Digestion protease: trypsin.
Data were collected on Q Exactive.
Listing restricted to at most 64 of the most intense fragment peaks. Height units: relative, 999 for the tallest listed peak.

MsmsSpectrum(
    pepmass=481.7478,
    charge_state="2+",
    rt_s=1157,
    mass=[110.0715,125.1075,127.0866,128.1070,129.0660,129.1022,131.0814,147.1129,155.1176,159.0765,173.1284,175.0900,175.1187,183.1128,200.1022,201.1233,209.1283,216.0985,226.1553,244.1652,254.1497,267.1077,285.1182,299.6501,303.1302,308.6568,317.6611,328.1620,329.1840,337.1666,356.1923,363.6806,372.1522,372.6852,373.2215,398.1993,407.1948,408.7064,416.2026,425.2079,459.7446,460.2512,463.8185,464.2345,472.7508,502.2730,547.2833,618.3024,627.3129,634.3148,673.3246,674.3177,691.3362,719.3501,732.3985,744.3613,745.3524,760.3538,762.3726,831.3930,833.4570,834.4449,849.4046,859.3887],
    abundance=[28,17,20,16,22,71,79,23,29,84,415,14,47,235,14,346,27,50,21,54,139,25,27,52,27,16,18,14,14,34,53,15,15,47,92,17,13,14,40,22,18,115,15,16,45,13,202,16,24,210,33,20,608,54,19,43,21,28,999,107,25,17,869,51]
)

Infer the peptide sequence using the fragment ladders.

Precursor neutral mass is 961.481 Da (m/z 481.7478, charge state 2+).

The y-ion series, read from the C-terminus, with a start of 19.018 (water plus a proton):
y1 175.1187: +156.1009 = R
y3 373.2215: +198.1028 = a gap that fits P + T (order open)
y4 460.2512: +87.0297 = S
y5 547.2833: +87.0321 = S
y6 634.3148: +87.0315 = S
y7 691.3362: +57.0214 = G
y8 762.3726: +71.0364 = A
y9 849.4046: +87.0320 = S
Final y -> MH+: 113.08 = L/I

b-ion series, N-terminus onward, starting at 1.007 (a proton):
b2 201.1233: +200.1160 = a gap that fits L/I + S, or T + V (order open)
b? 329.1840: +128.0607 = a gap that fits Q, or A + G (order open)

Putting the steps together: LSAGSSS{198.1028}R. This is not a full sequence. I and L are not distinguished.

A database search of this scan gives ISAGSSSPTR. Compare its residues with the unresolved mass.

- PT: calculated 198.100, observed 198.1028
Calculated mass 961.483 Da; observed 961.481 Da.

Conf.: 0.99
Peak annotations: 129.0660 [int. AG]; 131.0814 [int. SA-CO]; 159.0765 [int. SA]; 173.1284 [a2]; 175.1187 [y1]; 183.1128 [b2-H2O]; 201.1233 [b2]; 216.0985 [int. SAG]; 244.1652 [a3]; 254.1497 [b3-H2O]; 303.1302 [int. SAGS]; 308.6568 [y6-H2O++]; 317.6611 [y6++]; 329.1840 [b4]; 337.1666 [y7-H2O++]; 356.1923 [y3-NH3]; 372.6852 [y8-H2O++]; 373.2215 [y3]; 398.1993 [b5-H2O]; 416.2026 [y9-H2O++]; 425.2079 [y9++]; 460.2512 [y4]; 547.2833 [y5]; 634.3148 [y6]; 673.3246 [y7-H2O]; 691.3362 [y7]; 744.3613 [y8-H2O]; 745.3524 [y8-NH3]; 762.3726 [y8]; 831.3930 [y9-H2O]; 849.4046 [y9]